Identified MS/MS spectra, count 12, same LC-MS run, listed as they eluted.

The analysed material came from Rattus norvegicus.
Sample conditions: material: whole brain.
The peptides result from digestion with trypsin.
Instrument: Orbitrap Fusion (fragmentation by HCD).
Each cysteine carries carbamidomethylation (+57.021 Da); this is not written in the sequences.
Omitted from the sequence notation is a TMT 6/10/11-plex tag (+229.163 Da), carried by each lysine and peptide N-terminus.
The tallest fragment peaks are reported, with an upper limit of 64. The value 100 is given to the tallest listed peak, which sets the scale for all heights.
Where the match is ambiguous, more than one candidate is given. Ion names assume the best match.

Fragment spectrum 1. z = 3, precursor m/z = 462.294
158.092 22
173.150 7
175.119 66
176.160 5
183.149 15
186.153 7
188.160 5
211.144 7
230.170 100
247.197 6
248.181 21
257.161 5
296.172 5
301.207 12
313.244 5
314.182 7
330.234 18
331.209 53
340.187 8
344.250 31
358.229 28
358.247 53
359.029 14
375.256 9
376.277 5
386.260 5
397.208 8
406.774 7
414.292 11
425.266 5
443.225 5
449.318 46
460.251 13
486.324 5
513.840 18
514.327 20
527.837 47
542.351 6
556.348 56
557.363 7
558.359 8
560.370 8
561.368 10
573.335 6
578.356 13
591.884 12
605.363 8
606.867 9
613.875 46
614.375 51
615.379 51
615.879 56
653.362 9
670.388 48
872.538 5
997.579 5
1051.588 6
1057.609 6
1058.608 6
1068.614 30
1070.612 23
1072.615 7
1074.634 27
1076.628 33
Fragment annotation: y1 +R at 175.119, y3 +GV at 331.209, y4 +E at 460.251, y5 +I at 573.335, y6 +P at 670.388, y7^2 +K at 514.327, b1 +Q at 358.229, b2^2 +K at 358.247, b3^2 +P at 406.774, b5^2 +IE at 527.837, b6^2 +G at 556.348, y1-17 at 158.092, y2-17 at 257.161, y3-17 at 314.182, y4-17 at 443.225, y6-17 at 653.362, a1 at 330.234, internal PIE at 340.187, internal PIEG at 397.208, whole tag at 230.170
Proposed sequence: QKPIEGVR [almost certain, 99%]

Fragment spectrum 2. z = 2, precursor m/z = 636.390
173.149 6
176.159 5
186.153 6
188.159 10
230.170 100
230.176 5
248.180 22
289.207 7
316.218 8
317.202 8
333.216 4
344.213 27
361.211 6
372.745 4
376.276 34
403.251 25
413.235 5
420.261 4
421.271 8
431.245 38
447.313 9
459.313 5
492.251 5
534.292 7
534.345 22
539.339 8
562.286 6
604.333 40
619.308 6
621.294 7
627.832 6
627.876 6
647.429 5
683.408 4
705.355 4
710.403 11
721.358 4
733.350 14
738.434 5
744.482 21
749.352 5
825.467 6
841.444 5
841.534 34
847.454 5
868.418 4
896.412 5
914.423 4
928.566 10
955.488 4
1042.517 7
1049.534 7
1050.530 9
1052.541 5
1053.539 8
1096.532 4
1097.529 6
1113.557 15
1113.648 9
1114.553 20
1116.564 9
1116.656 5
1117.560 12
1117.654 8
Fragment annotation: y1 +K at 376.276, y2 +A at 447.313, y3 +S at 534.345, y4 +I at 647.429, y5 +P at 744.482, y5^2 at 372.745, y6 +P at 841.534, y6^2 at 421.271, y7 +S at 928.566, b1 +N at 344.213, b2 +S at 431.245, b5 +PPI at 738.434, b6 +S at 825.467, b2-18 at 413.235, a1 at 316.218, a2 at 403.251, parent-17^2 at 627.876, whole tag at 230.170
Proposed sequence: NSPPISAK [almost certain, 99%]

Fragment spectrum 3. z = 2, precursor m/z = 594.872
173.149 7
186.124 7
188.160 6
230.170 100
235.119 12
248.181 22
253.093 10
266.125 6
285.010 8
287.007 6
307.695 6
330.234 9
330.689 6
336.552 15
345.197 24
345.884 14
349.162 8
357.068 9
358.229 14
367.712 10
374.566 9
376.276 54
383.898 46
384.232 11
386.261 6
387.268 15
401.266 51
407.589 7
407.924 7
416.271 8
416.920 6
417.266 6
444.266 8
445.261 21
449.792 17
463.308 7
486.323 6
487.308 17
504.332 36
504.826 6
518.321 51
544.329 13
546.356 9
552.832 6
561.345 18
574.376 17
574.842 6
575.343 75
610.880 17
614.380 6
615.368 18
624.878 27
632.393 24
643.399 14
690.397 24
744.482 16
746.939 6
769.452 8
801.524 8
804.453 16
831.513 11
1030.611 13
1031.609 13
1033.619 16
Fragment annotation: y1 +K at 376.276, y2 +S at 463.308, y5 +PAL at 744.482, y6 +S at 831.513, b1 +Q at 358.229, b2 +S at 445.261, a1 at 330.234, a2 at 417.266, whole tag at 230.170
Proposed sequence: QSPALSK [highly likely, 85%]

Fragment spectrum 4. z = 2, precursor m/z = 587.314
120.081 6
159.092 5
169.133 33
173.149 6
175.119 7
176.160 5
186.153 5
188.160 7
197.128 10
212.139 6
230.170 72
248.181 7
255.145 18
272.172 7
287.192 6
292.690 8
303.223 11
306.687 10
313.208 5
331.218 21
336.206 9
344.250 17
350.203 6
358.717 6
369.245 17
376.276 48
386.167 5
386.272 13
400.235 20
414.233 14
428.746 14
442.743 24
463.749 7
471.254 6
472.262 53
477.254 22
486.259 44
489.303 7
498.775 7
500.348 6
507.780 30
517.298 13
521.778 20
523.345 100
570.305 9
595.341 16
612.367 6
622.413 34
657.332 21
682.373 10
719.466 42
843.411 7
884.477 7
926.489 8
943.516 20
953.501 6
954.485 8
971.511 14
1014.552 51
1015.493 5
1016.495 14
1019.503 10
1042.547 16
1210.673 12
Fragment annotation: y1 +R at 175.119, y2 +P at 272.172, y7 at 657.332, y8 +W at 843.411, b1 +T at 331.218, b2 +W at 517.298, y2-17 at 255.145, a1 at 303.223, a2 at 489.303, imm. W at 159.092, whole tag at 230.170
Proposed sequence: TWPGSGSPR [highly likely, 90%]
Probably mixed in: RPESQGSAPVFK [z=3] - y1 at 376.276, y2 at 523.345, b3 at 612.367, y3 at 622.413, y4 at 719.466, b6 at 884.477, b7 at 971.511, b8 at 1042.547

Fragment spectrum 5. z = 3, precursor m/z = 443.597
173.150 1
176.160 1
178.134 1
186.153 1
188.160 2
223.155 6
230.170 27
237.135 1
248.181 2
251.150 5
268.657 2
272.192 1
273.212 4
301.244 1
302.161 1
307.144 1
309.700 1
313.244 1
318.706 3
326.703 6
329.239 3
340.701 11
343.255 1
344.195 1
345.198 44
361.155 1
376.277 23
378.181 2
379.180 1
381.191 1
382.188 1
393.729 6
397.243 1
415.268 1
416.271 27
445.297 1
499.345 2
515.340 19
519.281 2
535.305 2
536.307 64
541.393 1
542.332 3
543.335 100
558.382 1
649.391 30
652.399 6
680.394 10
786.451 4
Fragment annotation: y1 +K at 376.277, y2 +C at 536.307, y2^2 at 268.657, y3 +L at 649.391, y4 +H at 786.451, y4^2 at 393.729, b1 +D at 345.198, b3 +VV at 543.335, b4 +H at 680.394, b4^2 at 340.701, b5^2 +L at 397.243, y2-17 at 519.281, a2 at 416.271, a3 at 515.340, a4 at 652.399, internal HL-28 at 223.155, internal VH at 237.135, internal HL at 251.150, whole tag at 230.170
Proposed sequence: DVVHLCK [almost certain, 99%]

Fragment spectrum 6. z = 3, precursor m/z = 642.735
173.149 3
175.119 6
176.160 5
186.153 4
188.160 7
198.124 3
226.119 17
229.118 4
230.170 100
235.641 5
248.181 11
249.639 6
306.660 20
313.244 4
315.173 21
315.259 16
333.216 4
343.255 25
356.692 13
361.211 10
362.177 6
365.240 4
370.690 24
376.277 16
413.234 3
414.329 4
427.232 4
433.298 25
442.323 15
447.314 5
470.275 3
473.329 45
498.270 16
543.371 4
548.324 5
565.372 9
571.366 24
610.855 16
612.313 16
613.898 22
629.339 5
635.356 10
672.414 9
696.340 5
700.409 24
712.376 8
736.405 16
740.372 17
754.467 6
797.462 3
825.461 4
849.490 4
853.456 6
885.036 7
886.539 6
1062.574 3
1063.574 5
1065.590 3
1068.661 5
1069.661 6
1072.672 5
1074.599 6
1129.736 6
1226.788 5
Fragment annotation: y1 +K at 376.277, y2 +P at 473.329, y6 at 1129.736, y6^2 at 565.372, y7 +P at 1226.788, y7^2 at 613.898, b1 +L at 343.255, b2 +V at 442.323, b3 +E at 571.366, b4 +E at 700.409, b5 +P at 797.462, a1 at 315.259, a2 at 414.329, a3 at 543.371, a4 at 672.414, internal PPTTK at 754.467, whole tag at 230.170
Proposed sequence: LVEEPPTTKPK [almost certain, 99%]
Probably mixed in: MHNQIPQITSDGK [z=3] - y2 at 433.298, b2 at 498.270, y3 at 548.324, b3 at 612.313, y4 at 635.356, y5 at 736.405, b4 at 740.372, y6 at 849.490, b5 at 853.456, y8 at 1074.599

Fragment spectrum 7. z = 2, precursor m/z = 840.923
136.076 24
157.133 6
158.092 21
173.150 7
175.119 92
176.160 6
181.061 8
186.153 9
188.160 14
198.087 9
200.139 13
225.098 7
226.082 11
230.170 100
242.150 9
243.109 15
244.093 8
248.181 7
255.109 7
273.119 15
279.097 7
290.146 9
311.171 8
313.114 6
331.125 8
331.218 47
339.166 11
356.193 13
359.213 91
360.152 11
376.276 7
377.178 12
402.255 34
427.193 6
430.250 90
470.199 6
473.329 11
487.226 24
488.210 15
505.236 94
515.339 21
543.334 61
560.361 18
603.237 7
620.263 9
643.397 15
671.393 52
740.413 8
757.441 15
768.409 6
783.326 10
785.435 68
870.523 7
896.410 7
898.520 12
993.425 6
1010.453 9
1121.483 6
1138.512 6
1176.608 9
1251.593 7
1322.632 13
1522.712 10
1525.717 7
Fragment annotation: y1 +R at 175.119, y2 +D at 290.146, y3 +S at 377.178, y4 +Q at 505.236, y5 +D at 620.263, y6 +Y at 783.326, y7 +I at 896.410, y8 +N at 1010.453, y9 +Q at 1138.512, y10 +L at 1251.593, y11 +A at 1322.632, b1 +E at 359.213, b2 +A at 430.250, b3 +L at 543.334, b4 +Q at 671.393, b5 +N at 785.435, b6 +I at 898.520, b8 +YD at 1176.608, y1-17 at 158.092, y2-17 at 273.119, y3-17 at 360.152, y4-18 at 487.226, y4-17 at 488.210, y5-17 at 603.237, y8-17 at 993.425, y9-17 at 1121.483, b5-17 at 768.409, a1 at 331.218, a2 at 402.255, a3 at 515.339, a4 at 643.397, a5 at 757.441, a6 at 870.523, internal LQ at 242.150, internal QN at 243.109, internal DQ at 244.093, internal YD at 279.097, internal DQS-18 at 313.114, internal DQS at 331.125, internal LQN at 356.193, imm. Y at 136.076, whole tag at 230.170
Proposed sequence: EALQNIYDQSDR [almost certain, 99%]

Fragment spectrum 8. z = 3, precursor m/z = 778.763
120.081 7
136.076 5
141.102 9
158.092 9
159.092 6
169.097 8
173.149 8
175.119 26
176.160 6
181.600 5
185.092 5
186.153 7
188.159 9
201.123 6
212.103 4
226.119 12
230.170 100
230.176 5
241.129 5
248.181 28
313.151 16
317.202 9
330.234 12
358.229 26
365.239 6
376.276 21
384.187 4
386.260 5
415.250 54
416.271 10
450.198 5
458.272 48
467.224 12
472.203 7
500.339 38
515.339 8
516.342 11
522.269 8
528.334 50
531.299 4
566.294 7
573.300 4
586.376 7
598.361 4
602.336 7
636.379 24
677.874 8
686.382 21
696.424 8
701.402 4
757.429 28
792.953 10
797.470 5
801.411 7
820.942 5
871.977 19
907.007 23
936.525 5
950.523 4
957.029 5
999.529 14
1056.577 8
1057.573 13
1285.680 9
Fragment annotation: y1 +R at 175.119, y4 +SLM(ox) at 522.269, b1 +Q at 358.229, b2 +G at 415.250, b3 +L at 528.334, b5 +PA at 696.424, b6 +T at 797.470, b8 +SD at 999.529, b11^2 +IKD at 792.953, b13^2 +ID at 907.007, b14^2 +S at 950.523, y1-17 at 158.092, y4-64 at 458.272, y5-64 at 573.300, y6-64 at 686.382, y7-64 at 801.411, a1 at 330.234, a3 at 500.339, parent-64^3 at 757.429, internal PATSD at 472.203, internal DIK at 586.376, internal DIKD at 701.402, whole tag at 230.170
Proposed sequence: QGLPATSDIKDIDSLM(ox)R [almost certain, 99%]

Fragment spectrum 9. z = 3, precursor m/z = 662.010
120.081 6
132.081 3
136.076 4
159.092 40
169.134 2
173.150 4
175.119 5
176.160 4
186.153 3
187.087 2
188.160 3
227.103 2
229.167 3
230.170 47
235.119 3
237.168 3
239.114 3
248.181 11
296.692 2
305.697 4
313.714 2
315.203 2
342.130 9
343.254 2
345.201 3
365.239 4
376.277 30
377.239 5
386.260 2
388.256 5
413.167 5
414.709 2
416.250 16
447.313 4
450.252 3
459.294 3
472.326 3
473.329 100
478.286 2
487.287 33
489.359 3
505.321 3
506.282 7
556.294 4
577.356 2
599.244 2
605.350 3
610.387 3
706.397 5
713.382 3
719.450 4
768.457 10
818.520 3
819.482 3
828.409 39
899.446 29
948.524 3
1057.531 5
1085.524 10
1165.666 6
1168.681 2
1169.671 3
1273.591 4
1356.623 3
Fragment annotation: y1 +K at 376.277, y2 +P at 473.329, y2^2 at 237.168, y3 +H at 610.387, y3^2 at 305.697, y5 +GT at 768.457, y6^2 +M at 450.252, b1 +W at 416.250, b2 +A at 487.287, b4 +PE at 713.382, b5 +D at 828.409, b6 +A at 899.446, b7 +W at 1085.524, b9 +MG at 1273.591, b10-18 at 1356.623, a1 at 388.256, a2 at 459.294, a7 at 1057.531, internal PE at 227.103, internal HP at 235.119, internal TH at 239.114, internal PED at 342.130, internal APED at 413.167, internal PEDAW at 599.244, imm. W at 159.092, whole tag at 230.170
Proposed sequence: WAPEDAWMGTHPK [almost certain, 99%]
Probably mixed in: FEVTLEK [z=2] - y2 at 505.321, b2 at 506.282, b3 at 605.350, b4 at 706.397, y4 at 719.450, y5 at 818.520, b5 at 819.482, b6 at 948.524

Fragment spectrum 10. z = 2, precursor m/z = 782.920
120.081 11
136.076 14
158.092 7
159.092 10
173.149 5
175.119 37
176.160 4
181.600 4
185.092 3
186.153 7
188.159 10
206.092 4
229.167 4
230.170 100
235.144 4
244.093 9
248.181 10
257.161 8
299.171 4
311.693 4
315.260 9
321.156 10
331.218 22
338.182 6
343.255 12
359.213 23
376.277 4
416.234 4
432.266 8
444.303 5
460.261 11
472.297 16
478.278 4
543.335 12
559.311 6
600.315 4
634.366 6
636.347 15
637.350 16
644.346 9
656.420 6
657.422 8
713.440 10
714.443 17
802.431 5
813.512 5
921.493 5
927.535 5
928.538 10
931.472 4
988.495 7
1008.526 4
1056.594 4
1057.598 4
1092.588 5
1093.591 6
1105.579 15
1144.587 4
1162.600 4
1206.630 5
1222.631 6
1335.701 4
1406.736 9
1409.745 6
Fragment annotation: y1 +R at 175.119, y4 +GFV at 478.278, y6 +GV at 634.366, y8 +WT at 921.493, y9 +S at 1008.526, y10 +P at 1105.579, y11 +T at 1206.630, b1 +E at 359.213, b2 +T at 460.261, b4 +PS at 644.346, b6 +WT at 931.472, b7 +G at 988.495, b9 +VG at 1144.587, y1-17 at 158.092, y2-17 at 257.161, a1 at 331.218, a2 at 432.266, imm. F at 120.081, imm. W at 159.092, whole tag at 230.170
Proposed sequence: ETPSWTGVGFVR [almost certain, 99%]
Probably mixed in: LEALGVDQAVYR [z=2] - y2 at 338.182, b2 at 472.297, b3 at 543.335, y5 at 636.347, b4 at 656.420, b5 at 713.440, b7 at 927.535

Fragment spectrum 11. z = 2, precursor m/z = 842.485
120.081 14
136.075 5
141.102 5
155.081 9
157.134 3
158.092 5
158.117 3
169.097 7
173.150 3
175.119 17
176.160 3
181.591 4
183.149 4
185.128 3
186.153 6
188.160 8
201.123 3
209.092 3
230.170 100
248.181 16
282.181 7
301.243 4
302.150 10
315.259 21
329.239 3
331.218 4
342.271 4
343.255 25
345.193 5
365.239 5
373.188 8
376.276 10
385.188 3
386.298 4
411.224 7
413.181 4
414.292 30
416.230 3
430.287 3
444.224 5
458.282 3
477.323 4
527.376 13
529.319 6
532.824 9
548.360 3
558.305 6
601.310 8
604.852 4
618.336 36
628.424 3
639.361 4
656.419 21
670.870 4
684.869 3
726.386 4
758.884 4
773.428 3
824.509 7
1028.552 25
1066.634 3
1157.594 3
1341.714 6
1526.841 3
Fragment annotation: y1 +R at 175.119, y6 at 618.336, y10 at 1028.552, y11 +E at 1157.594, y13 +AL at 1341.714, b1 +I at 343.255, b2 +A at 414.292, b3 +L at 527.376, b4 +E at 656.419, b6 +PA at 824.509, b8 +LE at 1066.634, y1-17 at 158.092, y6-17 at 601.310, a1 at 315.259, a2 at 386.298, a4 at 628.424, internal PA-28 at 141.102, internal PG at 155.081, internal AL-28 at 157.134, internal PA at 169.097, internal AL at 185.128, internal PAL at 282.181, internal PGF at 302.150, internal PGFA at 373.188, internal ALEP at 411.224, internal PGFAA at 444.224, imm. F at 120.081, whole tag at 230.170
Proposed sequence: IALEPALEPGFAAR [almost certain, 99%]

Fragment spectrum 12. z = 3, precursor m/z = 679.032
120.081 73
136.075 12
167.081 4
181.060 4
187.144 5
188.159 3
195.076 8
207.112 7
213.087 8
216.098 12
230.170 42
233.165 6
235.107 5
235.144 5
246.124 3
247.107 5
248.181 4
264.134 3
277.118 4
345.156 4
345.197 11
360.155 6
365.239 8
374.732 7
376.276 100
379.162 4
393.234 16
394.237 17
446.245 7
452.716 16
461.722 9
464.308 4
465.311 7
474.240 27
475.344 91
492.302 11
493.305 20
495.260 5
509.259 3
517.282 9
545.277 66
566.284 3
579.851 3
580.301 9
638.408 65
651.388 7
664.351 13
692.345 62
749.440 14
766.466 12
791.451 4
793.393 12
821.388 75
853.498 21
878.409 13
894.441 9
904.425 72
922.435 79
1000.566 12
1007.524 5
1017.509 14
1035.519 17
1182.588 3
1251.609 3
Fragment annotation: y1 +K at 376.276, y2 +V at 475.344, y3 +Y at 638.408, y4 +Q at 766.466, y5 +S at 853.498, y6 +F at 1000.566, b1 +D at 345.197, b2 +E at 474.240, b3 +A at 545.277, b4 +F at 692.345, b5 +E at 821.388, b6 +T at 922.435, b7 +I at 1035.519, b8 +F at 1182.588, y4-17 at 749.440, b6-18 at 904.425, b7-18 at 1017.509, b9-18 at 1251.609, a2 at 446.245, a3 at 517.282, a4 at 664.351, a5 at 793.393, a6 at 894.441, a7 at 1007.524, internal FS-28 at 207.112, internal SQ at 216.098, internal FS at 235.107, internal FE at 277.118, internal SQY at 379.162, imm. F at 120.081, imm. Y at 136.075, whole tag at 230.170
Proposed sequence: DEAFETIFSQYVK [almost certain, 99%]